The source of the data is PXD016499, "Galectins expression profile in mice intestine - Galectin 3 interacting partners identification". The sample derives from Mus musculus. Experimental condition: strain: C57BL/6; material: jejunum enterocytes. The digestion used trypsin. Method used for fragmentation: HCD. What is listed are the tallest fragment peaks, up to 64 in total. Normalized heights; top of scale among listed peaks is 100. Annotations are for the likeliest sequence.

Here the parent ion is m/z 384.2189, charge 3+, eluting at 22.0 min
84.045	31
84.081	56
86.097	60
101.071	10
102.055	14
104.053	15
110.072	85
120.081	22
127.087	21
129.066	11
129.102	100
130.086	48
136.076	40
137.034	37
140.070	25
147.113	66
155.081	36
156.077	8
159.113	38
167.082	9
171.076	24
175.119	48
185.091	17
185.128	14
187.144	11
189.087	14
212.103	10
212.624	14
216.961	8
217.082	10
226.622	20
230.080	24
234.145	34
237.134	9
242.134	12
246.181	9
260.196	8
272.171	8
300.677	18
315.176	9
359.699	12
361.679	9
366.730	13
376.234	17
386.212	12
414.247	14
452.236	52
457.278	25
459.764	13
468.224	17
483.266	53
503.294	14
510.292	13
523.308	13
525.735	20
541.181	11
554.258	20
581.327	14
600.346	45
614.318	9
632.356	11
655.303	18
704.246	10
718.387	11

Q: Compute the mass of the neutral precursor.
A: 1149.635 Da, found by subtracting 1.00728 from the m/z and multiplying the difference by 3.

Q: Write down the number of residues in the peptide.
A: 10 residues.

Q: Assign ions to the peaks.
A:
ion	m/z
immonium Q-NH3	84.045
immonium L/I	86.097
immonium Q	101.071
immonium H	110.072
y1	175.119
b4 2+	226.622
y5 2+	300.677
b3	315.176
b4	452.236
y4	503.294
y5	600.346

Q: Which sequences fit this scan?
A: RSAHVPSLQR (99%)

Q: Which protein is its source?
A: Acetyl-coenzyme A synthetase, cytoplasmic (Acss2, Q9QXG4), residues 37 to 46; number of other genes with the same peptide: 2.

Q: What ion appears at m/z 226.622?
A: m/z 226.622: b4 2+, the first 4 residues (RSAH), charge 2+.

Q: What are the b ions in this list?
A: b3 and b4.